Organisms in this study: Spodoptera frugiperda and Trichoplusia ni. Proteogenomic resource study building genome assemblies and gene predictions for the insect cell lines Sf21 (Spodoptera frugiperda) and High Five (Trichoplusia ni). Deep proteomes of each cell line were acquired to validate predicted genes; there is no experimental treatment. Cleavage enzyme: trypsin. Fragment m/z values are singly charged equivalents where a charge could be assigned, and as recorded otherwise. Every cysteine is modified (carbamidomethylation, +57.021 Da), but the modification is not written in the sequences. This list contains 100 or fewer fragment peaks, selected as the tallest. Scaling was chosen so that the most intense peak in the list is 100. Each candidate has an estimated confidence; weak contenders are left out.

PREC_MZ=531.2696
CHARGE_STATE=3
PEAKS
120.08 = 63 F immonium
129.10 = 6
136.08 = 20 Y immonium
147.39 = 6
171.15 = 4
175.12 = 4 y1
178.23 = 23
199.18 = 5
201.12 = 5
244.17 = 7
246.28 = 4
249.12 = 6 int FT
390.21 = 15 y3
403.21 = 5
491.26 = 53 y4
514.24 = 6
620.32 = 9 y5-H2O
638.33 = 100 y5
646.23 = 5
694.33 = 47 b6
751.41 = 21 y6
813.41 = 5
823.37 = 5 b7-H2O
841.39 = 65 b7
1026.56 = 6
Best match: KPMSSYFLFTQSR [firm]
Modifications: none
Chemical formula: C73H110N18O20S
Calculated monoisotopic mass: 1590.7864 Da
Precursor error: +0.3 ppm
Backbone bonds with an ion: 6 of 12
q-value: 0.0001
Protein match: Transcription factor A, mitochondrial (LOC113509020, A0A7E5X639)
Measured neutral mass: 1590.787 Da
Stretches of unproven order: K1-Y6, Q11-S12